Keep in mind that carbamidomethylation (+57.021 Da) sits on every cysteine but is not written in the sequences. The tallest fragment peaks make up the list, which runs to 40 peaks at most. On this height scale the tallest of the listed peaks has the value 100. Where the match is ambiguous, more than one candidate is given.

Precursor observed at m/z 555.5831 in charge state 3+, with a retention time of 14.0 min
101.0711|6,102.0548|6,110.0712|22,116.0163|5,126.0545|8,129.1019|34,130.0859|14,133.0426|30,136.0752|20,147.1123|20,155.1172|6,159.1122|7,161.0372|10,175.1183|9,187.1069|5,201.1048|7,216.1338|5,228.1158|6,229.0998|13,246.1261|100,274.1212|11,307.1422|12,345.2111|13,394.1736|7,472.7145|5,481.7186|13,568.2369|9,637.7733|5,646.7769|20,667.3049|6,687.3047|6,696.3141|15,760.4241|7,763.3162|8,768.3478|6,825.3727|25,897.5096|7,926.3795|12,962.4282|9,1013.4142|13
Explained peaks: 147.1123: y1, 307.1422: y2, 394.1736: y3, 568.2369: y5, 667.3049: y6, 768.3478: y7, 825.3727: y8, 962.4282: y9, 481.7186: y9^2+, 646.7769: y12^2+, 696.3141: y13^2+, 274.1212: b2, 129.1019: y1-18, 130.0859: y1-17, 472.7145: y9-18^2+, 637.7733: y12-18^2+, 687.3047: y13-18^2+, 133.0426: a1, 246.1261: a2, 159.1122: internal VS-28, 187.1069: internal VS, 102.0548: Imm-E, 110.0712: Imm-H
Best hit: CIVSNEHGTVSSSCK
Confidence: 99%
Also possible: -
Mass error: -1.2 ppm; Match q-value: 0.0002; Protein match: Titin-like isoform X3 (LOC116288075, A0A6P8HDK5); Location: 8431-8445

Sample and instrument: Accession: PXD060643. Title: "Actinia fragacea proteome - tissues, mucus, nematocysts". The sample was sourced from Actinia fragacea. The peptides result from digestion with trypsin. Spectrometer: Q Exactive HF.